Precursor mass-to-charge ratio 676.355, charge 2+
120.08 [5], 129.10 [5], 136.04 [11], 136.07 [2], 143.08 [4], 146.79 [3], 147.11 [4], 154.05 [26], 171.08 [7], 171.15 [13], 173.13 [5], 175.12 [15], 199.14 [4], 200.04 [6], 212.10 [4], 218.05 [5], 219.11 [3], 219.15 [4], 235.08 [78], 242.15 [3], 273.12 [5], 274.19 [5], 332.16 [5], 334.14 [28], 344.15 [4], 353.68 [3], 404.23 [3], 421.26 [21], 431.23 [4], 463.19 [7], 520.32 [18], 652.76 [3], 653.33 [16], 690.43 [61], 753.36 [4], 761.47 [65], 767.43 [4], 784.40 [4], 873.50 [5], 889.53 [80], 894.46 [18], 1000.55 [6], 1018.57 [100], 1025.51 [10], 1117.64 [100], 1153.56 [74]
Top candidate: SM(+15.99)VEQAGIVFVR
ID confidence: 99%
PTMs: oxidation on M2
Bonds covered: 9 of 11
Protein match: RNA helicase aquarius (LOC113498637, A0A7E5W2M8)
Residues: 293-304
Taxon: Trichoplusia ni
Order not fixed by the main ion series: S1-M2, G7-I8
Fragment assignments: y1 +R at 175.12 | y2 +V at 274.19 | y3 +F at 421.26 | y4 +V at 520.32 | y6 +GI at 690.43 | y7 +A at 761.47 | y8 +Q at 889.53 | y9 +E at 1018.57 | y10 +V at 1117.64 | b2 +SM(+15.99) at 235.08 | b3 +V at 334.14 | b4 +E at 463.19 | y3-NH3 at 404.23 | y9-H2O at 1000.55 | b2-CH4SO at 171.08 | immonium F at 120.08

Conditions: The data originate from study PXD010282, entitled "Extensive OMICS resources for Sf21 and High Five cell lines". Species in the dataset: Spodoptera frugiperda and Trichoplusia ni. Digestion protease: trypsin. Fragments with a clear isotope pattern were recalculated as singly charged ions.